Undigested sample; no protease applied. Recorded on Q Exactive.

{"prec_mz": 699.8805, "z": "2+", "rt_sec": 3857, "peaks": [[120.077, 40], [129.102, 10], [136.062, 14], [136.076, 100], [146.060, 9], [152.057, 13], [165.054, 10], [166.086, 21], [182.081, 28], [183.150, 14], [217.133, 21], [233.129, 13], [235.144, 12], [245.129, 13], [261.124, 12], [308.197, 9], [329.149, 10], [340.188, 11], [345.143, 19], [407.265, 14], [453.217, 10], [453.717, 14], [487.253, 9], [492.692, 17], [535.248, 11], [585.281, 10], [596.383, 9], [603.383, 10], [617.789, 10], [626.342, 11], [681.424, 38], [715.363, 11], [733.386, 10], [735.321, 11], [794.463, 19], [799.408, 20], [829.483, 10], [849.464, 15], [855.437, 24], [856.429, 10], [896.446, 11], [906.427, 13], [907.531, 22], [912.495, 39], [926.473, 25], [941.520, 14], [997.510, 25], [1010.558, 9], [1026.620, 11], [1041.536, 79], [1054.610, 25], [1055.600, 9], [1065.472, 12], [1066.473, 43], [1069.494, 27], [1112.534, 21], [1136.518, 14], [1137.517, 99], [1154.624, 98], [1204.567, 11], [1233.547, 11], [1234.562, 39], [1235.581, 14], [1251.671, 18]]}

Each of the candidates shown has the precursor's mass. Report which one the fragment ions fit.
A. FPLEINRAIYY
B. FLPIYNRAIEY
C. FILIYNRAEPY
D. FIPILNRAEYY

Answer: A (FPLEINRAIYY).

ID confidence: 0.99
Fragment assignments: y_1 at 182.081; y_2 at 345.143; y_6 at 799.408; y_7 at 912.495; y_8 at 1041.536; y_9 at 1154.624; y_10 at 1251.671; y_10^2+ at 626.342; b_2 at 245.129; b_4 at 487.253; b_8 at 941.520; b_9 at 1054.610; a_2 at 217.133; internal-PLE at 340.188; imm Y at 136.076